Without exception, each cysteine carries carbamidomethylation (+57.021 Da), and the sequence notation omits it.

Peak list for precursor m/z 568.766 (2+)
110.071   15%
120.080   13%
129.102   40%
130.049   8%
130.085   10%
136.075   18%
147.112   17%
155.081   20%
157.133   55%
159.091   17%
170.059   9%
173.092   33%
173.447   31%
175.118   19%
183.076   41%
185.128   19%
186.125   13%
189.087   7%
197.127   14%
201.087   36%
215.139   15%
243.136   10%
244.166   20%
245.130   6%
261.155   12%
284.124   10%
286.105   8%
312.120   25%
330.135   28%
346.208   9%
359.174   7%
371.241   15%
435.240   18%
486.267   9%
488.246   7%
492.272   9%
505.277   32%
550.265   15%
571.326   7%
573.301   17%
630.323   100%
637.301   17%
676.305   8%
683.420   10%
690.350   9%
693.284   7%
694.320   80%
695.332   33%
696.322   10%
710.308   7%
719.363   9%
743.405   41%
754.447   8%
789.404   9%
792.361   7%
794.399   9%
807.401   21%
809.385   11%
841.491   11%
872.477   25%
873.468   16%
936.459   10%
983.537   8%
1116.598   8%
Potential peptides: {"EAELGSDLM(ox)R": "confident"}
Modified residues: oxidation on M9; Molecular formula: C45H77N13O19S; Explained intensity: 46%; Backbone bonds with an ion: 7 of 9; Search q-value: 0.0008; From protein: Protein translocase subunit SecA (secA, Q8RI93); Position in protein: 757-766; Taxon: Fusobacterium nucleatum
Peak assignments: 173.092 (a2+) | 175.118 (y1+) | 183.076 (b2-H2O+) | 201.087 (b2+) | 312.120 (b3-H2O+) | 330.135 (b3+) | 371.241 (y3-CH4SO+) | 435.240 (y3+) | 486.267 (y4-CH4SO+) | 550.265 (y4+) | 573.301 (y5-CH4SO+) | 630.323 (y6-CH4SO+) | 637.301 (y5+) | 676.305 (y6-H2O+) | 694.320 (y6+) | 743.405 (y7-CH4SO+) | 789.404 (y7-H2O+) | 807.401 (y7+) | 936.459 (y8+)

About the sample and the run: This sample is of Fusobacterium nucleatum subsp. nucleatum ATCC 23726 origin. Conditions of this sample: strain: ATCC 23726. The protease used was trypsin. These are HCD spectra acquired on Orbitrap Fusion.